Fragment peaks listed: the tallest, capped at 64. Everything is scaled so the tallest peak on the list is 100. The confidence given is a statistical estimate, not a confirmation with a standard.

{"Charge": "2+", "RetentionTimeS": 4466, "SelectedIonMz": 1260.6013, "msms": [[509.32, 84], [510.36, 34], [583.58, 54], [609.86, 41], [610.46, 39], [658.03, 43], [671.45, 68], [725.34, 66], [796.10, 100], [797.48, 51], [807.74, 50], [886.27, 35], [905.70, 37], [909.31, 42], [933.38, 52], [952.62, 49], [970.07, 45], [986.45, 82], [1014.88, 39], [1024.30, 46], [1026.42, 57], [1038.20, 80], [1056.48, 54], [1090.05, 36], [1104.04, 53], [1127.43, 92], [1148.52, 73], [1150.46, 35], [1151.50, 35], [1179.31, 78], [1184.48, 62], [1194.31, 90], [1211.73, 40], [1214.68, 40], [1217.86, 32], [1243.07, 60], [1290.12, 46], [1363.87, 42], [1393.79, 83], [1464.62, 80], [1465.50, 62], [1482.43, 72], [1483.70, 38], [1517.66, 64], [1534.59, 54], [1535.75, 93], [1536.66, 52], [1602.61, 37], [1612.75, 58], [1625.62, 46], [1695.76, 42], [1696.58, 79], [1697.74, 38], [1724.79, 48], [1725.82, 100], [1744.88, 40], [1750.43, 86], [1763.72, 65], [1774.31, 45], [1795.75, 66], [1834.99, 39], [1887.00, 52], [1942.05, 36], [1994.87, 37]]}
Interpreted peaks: 509.32 is y5 | 610.46 is y6 | 725.34 is y7 | 796.10 is y8 | 909.31 is y9 | 1393.79 is y13 | 1464.62 is y14 | 1535.75 is y15 | 886.27 is b8 | 1056.48 is b10 | 1127.43 is b11 | 1482.43 is b14 | 1724.79 is b16 | 1795.75 is b17 | 1038.20 is y10 or b10-H2O | 510.36 is y5 M+1 | 1465.50 is y14 M+1 | 1536.66 is y15 M+1
Best match: DQAQEDAQVAAEILEIADTPSGDK[+6.0201]
Certainty: high
Formula: C98[13C]6H168N28O44
Calculated monoisotopic mass: 2519.1970 Da
Precursor error: -3.6 ppm
Backbone bonds with an ion: 10 of 23
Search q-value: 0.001
Precursor neutral mass: 2519.188 Da
Order taken from the database: D1-Q8, E12-L14, P20-K24

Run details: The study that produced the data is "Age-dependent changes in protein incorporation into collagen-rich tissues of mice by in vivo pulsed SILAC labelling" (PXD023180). Organism(s): Mus musculus. Sample details: treatment: pulsed SILAC heavy lysine diet. Protease for the digest: trypsin. Peptides were fragmented with CID. MS2 resolution: low (0.5 m/z tolerance).